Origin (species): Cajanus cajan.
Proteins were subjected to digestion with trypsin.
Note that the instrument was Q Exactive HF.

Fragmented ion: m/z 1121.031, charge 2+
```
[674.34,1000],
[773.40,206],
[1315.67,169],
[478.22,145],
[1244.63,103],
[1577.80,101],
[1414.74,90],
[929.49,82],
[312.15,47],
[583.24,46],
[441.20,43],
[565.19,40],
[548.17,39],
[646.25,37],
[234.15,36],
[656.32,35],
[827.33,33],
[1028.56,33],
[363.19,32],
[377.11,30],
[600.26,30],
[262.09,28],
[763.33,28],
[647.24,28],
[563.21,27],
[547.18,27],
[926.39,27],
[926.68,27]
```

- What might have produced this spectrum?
  TSDNM[Oxidation]VYVASEVGVVPVDESK (0.99)

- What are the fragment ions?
  y2 234.15 | int. NM[Oxidation] 262.09 | int. PVD 312.15 | y3 363.19 | int. DNM[Oxidation] 377.11 | int. PVDE 441.20 | y4 478.22 | b5-18 547.18 | b5-17 548.17 | b5 565.19 | b6-18 646.25 | b6-17 647.24 | y6-18 656.32 | y6 674.34 | b7-64 763.33 | y7 773.40 | b7 827.33 | b8 926.39 | y9 929.49 | y10 1028.56 | y12 1244.63 | y13 1315.67 | y14 1414.74 | y15 1577.80

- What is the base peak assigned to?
  The ion y6 gives the peak at m/z 674.34; it corresponds to the last 6 residues (PVDESK), charge 1+.